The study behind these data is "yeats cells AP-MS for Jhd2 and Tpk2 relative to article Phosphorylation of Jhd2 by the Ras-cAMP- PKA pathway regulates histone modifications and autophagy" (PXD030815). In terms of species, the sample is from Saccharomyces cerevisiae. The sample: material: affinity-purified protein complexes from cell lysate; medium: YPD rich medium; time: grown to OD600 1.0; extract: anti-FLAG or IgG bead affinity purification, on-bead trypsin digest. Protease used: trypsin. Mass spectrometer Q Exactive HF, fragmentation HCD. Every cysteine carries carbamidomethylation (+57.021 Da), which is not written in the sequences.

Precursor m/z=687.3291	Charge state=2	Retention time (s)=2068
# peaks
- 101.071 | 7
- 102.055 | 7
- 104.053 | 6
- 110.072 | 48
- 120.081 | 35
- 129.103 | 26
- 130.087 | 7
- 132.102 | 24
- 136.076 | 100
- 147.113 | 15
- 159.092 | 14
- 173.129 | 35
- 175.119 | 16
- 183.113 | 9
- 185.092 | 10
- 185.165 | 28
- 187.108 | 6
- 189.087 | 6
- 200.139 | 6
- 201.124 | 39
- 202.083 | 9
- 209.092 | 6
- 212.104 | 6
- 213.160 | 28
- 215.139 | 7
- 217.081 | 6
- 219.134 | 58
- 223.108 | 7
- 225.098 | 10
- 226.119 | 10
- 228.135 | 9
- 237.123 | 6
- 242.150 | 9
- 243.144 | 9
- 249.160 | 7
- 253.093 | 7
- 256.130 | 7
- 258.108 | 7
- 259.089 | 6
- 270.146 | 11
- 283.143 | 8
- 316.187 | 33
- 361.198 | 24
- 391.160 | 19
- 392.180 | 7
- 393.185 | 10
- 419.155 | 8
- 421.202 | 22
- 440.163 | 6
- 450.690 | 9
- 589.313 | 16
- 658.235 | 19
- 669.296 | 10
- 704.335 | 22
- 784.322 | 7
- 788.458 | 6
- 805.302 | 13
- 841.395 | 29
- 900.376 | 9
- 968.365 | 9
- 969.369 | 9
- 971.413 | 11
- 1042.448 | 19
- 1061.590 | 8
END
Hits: {"NKYESYDAALSL": "very likely, 90%"}
Modifications: none | Monoisotopic mass: 1372.6511 Da | Error: -5.4 ppm | Bonds covered: 7 of 11 | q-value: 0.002 | Source protein: Fatty acid synthase subunit alpha (FAS2, P19097) | Protein's organism: Saccharomyces cerevisiae | Neutral mass: 1372.644 Da | Cleavage: one end was not made by the enzyme | Residues the ladder does not order: N1-K2, Y3-Y6
Explained peaks: 102.055 Imm-E, 132.102 y1, 136.076 Imm-Y, 201.124 y2-H2O, 219.134 y2, 226.119 b2-NH3, 243.144 b2, 258.108 internal-DAA, 450.690 b7++, 589.313 y6, 900.376 b7, 971.413 b8, 1042.448 b9